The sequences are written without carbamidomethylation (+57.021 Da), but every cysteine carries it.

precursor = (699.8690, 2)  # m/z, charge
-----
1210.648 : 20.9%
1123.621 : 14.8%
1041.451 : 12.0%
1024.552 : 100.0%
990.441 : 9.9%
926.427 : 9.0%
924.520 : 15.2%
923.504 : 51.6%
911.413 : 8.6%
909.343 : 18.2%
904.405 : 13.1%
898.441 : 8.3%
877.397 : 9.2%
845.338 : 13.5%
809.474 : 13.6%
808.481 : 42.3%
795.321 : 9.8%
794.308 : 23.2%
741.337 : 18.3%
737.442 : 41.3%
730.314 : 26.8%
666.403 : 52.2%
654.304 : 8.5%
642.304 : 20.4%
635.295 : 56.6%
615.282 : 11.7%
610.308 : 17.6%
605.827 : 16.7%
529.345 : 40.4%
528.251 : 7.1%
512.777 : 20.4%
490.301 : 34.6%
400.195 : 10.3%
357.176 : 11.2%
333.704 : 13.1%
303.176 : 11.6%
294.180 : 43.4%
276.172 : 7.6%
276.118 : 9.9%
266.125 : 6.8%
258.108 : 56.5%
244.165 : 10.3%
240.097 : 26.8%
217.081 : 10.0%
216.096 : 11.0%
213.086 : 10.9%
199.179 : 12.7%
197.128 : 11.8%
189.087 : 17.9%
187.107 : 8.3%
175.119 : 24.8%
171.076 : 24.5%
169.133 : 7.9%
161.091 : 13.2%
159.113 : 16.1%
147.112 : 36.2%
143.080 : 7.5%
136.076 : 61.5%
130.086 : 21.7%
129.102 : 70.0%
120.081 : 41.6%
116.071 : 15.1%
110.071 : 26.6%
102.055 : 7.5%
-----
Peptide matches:
1. STSVTDAAHGALLR (confident)
Chemical formula: C58H99N19O21
Precursor mass error: -2.0 ppm
Explained intensity: 44%
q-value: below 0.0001
Stretches of unproven order: S1-T2, G10-L13
Marked peaks:
175.119	y1 +R
529.345	y5
666.403	y6 +H
737.442	y7 +A
808.481	y8 +A
923.504	y9 +D
1024.552	y10 +T
512.777	y10++
1123.621	y11 +V
1210.648	y12 +S
605.827	y12++
189.087	b2 +ST
276.118	b3 +S
171.076	b2-H2O
258.108	b3-H2O
357.176	b4-H2O
161.091	a2
143.080	AA internal
159.113	SV-CO internal
187.107	SV internal
217.081	TD internal
266.125	AHG internal
110.071	immonium H

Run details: The specimen is from Mytilus edulis. Sample details: material: digestive gland mitochondria; extract: phosphoprotein enrichment; treatment: normoxic control. Proteins were subjected to digestion with trypsin. Instrument | Q Exactive.